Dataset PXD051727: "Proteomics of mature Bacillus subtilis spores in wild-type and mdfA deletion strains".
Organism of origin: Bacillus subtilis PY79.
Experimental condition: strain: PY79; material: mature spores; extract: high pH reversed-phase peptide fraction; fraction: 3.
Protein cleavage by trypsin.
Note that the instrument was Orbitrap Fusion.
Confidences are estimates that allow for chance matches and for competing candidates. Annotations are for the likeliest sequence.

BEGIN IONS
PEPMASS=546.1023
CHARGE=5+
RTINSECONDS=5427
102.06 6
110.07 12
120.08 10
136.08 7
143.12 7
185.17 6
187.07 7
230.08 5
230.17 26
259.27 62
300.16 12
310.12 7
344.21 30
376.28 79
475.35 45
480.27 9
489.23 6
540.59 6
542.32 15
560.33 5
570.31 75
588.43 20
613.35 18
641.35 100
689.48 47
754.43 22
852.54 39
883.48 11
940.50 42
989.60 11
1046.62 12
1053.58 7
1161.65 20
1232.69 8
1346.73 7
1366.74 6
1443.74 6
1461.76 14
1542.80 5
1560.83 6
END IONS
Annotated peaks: immonium E = 102.06, immonium H = 110.07, immonium Y = 136.08, internal EG = 187.07, internal DN = 230.08, intact tag = 230.17, internal IEG = 300.16, internal DGH = 310.12, b2 = 344.21, y1 = 376.28, y2 = 475.35, a4 = 542.32, b4 = 570.31, y3 = 588.43, a5 = 613.35, b5 = 641.35, y4 = 689.48, b6 = 754.43, y5 = 852.54, b7 = 883.48, b8 = 940.50, y6 = 989.60, y7 = 1046.62, b9 = 1053.58, y8 = 1161.65, y9 = 1232.69, y10 = 1346.73, y11-H2O = 1443.74, y11 = 1461.76, y12 = 1560.83
Call: (+229.16)-GGPEAIEGILVDNADGHYTIVK(+229.16), high
Modifications: a TMT 6/10/11-plex tag on the N-terminus and a TMT 6/10/11-plex tag on K22
Molecular formula: C116[13C]8H198N28[15N]2O38
Theoretical neutral mass: 2725.4692 Da
Mass error: +2.2 ppm
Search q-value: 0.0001
From protein: Spore coat protein B (cotB, P07789)
Protein's organism: Bacillus subtilis
Measured neutral mass: 2725.475 Da
Residues whose order the peaks leave open: G1-G2, P3-E4